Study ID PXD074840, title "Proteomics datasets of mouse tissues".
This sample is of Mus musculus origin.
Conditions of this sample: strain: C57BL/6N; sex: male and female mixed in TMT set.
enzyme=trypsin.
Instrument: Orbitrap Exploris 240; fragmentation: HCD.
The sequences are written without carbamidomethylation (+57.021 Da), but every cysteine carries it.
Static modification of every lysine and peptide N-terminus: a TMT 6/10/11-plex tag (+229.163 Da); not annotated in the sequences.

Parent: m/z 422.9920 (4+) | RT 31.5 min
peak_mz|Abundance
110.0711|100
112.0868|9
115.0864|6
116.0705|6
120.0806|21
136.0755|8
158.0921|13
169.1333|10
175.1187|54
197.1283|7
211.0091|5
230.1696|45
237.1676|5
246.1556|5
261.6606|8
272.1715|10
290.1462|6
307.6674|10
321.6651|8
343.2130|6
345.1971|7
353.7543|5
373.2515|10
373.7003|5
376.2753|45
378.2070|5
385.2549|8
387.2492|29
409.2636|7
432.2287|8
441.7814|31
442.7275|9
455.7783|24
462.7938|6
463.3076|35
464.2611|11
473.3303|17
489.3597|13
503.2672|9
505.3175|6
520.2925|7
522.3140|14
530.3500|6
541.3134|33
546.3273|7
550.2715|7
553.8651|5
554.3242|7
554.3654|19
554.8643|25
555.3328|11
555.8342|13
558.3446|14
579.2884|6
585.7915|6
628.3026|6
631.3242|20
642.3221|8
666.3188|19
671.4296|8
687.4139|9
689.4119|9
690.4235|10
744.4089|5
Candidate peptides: {"KGEHLSDAFAR": "99%"}
PTMs: only the fixed ones | Error: -1.3 ppm | From protein: Glutathione S-transferase theta-1 (Gstt1, Q64471) | Taxon: Mus musculus | Observed mass: 1687.939 Da | Residues the ladder does not order: K1-E3, A8-F9
Matched peaks:
imm. H: 110.0711
imm. R-NH3: 112.0868
imm. F: 120.0806
y1-NH3: 158.0921
y1: 175.1187
intact tag: 230.1696
y2: 246.1556
y5^2: 290.1462
b3^2: 387.2492
b4^2: 455.7783
y4: 464.2611
b6^2: 555.8342
y5: 579.2884
y6: 666.3188
Probably co-isolated: SDAQIHIPR (3+), giving y2 272.1715, y3 385.2549, b2 432.2287, b3 503.2672, y4 522.3140, b4 631.3242, b5 744.4089